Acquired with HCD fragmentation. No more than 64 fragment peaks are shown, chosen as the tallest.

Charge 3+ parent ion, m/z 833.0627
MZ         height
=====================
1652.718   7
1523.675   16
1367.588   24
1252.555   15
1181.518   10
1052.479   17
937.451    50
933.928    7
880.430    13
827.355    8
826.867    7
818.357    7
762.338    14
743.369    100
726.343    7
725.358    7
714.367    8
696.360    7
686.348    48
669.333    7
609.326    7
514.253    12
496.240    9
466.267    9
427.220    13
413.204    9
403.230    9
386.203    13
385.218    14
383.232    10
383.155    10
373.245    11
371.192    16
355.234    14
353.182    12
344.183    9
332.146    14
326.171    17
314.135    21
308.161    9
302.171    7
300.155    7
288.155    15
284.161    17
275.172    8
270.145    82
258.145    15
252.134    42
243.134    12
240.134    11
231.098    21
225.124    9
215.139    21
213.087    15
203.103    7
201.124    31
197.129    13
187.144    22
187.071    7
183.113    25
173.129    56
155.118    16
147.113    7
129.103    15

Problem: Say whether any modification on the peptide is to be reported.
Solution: None to report.

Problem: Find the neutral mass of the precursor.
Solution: Mass (neutral) 2496.166 Da, computed as (m/z − 1.00728) × 3.

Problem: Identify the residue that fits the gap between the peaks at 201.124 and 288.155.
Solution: Spacing 87.031 -> serine (S), residue mass 87.032.

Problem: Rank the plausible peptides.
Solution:
* LSSLTETIEGVDAEDGHGPGEQQK [0.99]

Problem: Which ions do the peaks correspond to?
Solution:
y1: 147.113
y2: 275.172
y3: 403.230
y6: 686.348
y7: 743.369
y8: 880.430
y9: 937.451
y10: 1052.479
y11: 1181.518
y12: 1252.555
y13: 1367.588
y15: 1523.675
y15 2+: 762.338
y16: 1652.718
y16 2+: 826.867
y18 2+: 933.928
b2: 201.124
b3: 288.155
y1-H2O: 129.103
y2-NH3: 258.145
y3-H2O: 385.218
y3-NH3: 386.203
y7-H2O: 725.358
y7-NH3: 726.343
b2-H2O: 183.113
b3-H2O: 270.145
b4-H2O: 383.232
b7-H2O: 714.367
a2: 173.129
int EG: 187.071
int LT-CO: 187.144
int LT-H2O: 197.129
int TE-CO: 203.103
int TE-H2O: 213.087
int LT: 215.139
int IE-H2O: 225.124
int TE: 231.098
int IE: 243.134
int SLT-H2O: 284.161
int IEG: 300.155
int SLT: 302.171
int TET-H2O: 314.135
int LTE-H2O: 326.171
int TET: 332.146
int LTE: 344.183

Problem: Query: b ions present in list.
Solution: b2 and b3.